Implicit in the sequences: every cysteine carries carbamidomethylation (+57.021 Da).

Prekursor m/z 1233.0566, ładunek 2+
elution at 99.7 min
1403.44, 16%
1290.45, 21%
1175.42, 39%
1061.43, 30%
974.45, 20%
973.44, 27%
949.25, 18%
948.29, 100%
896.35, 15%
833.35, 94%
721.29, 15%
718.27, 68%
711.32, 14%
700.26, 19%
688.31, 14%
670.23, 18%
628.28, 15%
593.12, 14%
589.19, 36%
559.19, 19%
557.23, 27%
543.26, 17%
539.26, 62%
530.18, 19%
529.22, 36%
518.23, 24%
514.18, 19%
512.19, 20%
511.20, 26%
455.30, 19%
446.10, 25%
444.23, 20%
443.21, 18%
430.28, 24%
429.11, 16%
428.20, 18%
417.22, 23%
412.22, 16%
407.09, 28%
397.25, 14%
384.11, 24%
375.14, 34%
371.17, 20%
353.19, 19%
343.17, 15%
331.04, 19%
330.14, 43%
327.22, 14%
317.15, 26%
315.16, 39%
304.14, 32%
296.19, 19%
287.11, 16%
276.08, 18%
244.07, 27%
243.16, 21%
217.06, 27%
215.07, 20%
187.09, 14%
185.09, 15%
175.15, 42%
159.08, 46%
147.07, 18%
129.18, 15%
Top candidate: ELAGWMCDVLDNIN(deam)DEATIER, probability 40% or other, probability 60%
Precursor neutral mass: 2464.099 Da
Identified fragments: immonium W (159.08), y_1 (175.15), a_2 (215.07), b_2 (243.16), y_2 (304.14), a_4 (343.17), b_4-H2O (353.19), b_4 (371.17), y_3 (417.22), y_4 (518.23), a_5 (529.22), b_5-H2O (539.26), b_5 (557.23), y_5 (589.19), b_6-H2O (670.23), b_6 (688.31), y_6-H2O (700.26), y_6 (718.27), y_7 (833.35), y_8 (948.29), y_8 isotope (949.25), y_9 (1061.43), y_10 or b_10 (1175.42), b_11 or y_11 (1290.45), y_12 (1403.44)

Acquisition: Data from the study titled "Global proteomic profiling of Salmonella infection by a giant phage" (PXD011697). In terms of species, the sample is from Salmonella phage SPN3US. The sample: material: cells; medium: M9CA medium with glucose. Peptides were produced with trypsin as the protease. Spectrometer: Orbitrap Fusion Lumos. Fragment tolerance: 0.5 m/z.